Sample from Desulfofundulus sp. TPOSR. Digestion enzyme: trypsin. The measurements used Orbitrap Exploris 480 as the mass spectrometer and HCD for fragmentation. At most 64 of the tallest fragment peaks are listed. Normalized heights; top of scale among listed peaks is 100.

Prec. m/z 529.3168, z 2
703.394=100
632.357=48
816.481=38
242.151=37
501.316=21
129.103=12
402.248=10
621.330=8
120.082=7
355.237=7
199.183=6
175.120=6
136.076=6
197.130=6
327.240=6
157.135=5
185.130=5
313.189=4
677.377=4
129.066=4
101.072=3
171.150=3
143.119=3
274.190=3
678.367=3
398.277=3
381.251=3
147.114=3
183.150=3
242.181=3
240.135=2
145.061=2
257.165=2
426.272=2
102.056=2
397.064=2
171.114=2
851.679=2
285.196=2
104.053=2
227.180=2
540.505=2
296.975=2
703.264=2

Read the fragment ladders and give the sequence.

Precursor at m/z 529.3168 and 2+, hence neutral mass 1056.619 Da.

With water plus a proton (19.018) as the starting point, the y ladder from the C-terminus reads:
y1 175.120: +156.102 = R
y2 274.190: +99.070 = V
y3 402.248: +128.058 = Q
y4 501.316: +99.068 = V
y5 632.357: +131.041 = M
y6 703.394: +71.037 = A
y7 816.481: +113.087 = L/I
End of the y ladder to MH+: 241.15 = a mass that would fit L/I + Q

Take a proton (1.007) as the start and read the b series from the N-terminus:
b(n) 129.066: +128.059 = a mass that would fit Q, or A + G
b(n) 242.151: +113.085 = L/I
b(n) 355.237: +113.086 = L/I
b(n) 426.272: +71.035 = A

Putting the steps together: [128.059]LLAMVQVR. This is not a full sequence. Any L could be I.

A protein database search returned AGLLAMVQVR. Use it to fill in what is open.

AG weighs 128.059, for the gap of 128.059.
Its calculated mass is 1056.611 Da, and the precursor gives 1056.619.

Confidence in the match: 0.99
Peak assignments: 101.072: a2, 104.053: imm M, 129.066: b2, 143.119: internal GL-CO, 157.135: internal LA-CO, 171.114: internal GL, 175.120: y1, 185.130: internal LA, 242.151: b3, 257.165: y2-NH3, 274.190: y2, 327.240: a4, 355.237: b4, 398.277: a5, 402.248: y3, 426.272: b5, 501.316: y4, 632.357: y5, 703.394: y6, 816.481: y7